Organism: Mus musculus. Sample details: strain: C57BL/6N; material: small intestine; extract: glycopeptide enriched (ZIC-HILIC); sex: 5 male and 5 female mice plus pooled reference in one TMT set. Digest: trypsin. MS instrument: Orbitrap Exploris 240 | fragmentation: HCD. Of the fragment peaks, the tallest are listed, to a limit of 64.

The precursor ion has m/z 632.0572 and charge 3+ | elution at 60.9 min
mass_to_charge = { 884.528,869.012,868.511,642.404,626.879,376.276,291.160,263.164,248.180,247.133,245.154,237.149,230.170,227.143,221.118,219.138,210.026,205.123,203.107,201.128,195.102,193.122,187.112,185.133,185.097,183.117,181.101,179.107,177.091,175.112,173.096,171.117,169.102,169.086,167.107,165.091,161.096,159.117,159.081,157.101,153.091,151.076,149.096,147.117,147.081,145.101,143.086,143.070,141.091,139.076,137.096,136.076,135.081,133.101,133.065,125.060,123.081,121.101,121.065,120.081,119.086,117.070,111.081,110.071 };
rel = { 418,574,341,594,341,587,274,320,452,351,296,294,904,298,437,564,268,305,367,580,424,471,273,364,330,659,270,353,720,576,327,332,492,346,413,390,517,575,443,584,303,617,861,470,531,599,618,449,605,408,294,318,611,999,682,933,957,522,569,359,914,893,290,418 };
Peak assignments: [(136.076, "immonium Y"), (230.170, "tag ion"), (376.276, "y1+"), (626.879, "y8++"), (642.404, "b4+"), (884.528, "b6+")]
Hits:
- [TMT6plex]-LALDIEITTYRK[TMT6plex] | 90%
PTMs: a TMT 6/10/11-plex tag on the N-terminus and a TMT 6/10/11-plex tag on K12
Elemental formula: C81[13C]8H150N18[15N]2O24
Theoretical neutral mass: 1893.1341 Da
Precursor error: +8.3 ppm
Matched intensity: 10%
Observed mass: 1893.150 Da